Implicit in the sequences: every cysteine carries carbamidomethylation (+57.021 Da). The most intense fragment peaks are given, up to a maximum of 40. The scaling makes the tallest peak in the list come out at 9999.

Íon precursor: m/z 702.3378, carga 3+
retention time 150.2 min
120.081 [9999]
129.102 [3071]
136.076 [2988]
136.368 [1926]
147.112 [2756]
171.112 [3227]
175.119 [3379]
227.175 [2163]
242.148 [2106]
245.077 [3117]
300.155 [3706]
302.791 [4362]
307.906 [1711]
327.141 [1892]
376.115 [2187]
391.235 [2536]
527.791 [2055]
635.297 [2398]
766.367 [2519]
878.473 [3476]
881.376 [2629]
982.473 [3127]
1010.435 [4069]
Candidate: LGWSHGDQEIFSIDEMIK (strong)
Modified residues: none; Formula: C94H141N23O30S; Error: -0.9 ppm; Explained intensity: 55%; Cleavages seen: 7 of 17; Source protein: Glutamate--tRNA ligase (gltX, B4EZQ7); Order not fixed by the main ion series: L1-G2, W3-Q8, F11-I13, D14-E15, M16-I17
Fragment assignments: imm F (120.08); b9 (1010.44); b2 (171.11); y8 (982.47); internal-DE (245.08); y1-H2O (129.10); y1 (147.11); b8 (881.38); y3 (391.24); y5 (635.30); internal-DEM (376.12)

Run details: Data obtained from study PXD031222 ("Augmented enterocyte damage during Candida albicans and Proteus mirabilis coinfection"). The study's record names Candida albicans and Proteus mirabilis HI4320. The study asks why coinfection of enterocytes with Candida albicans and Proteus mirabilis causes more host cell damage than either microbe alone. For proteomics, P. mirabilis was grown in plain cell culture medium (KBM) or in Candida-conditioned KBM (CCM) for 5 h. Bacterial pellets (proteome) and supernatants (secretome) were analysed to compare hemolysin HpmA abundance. Sample conditions: strain: HI4320; medium: KBM cell culture medium; treatment: none (unconditioned medium); time: 5 h. Proteolysis: trypsin. Acquisition instrument: Q Exactive HF.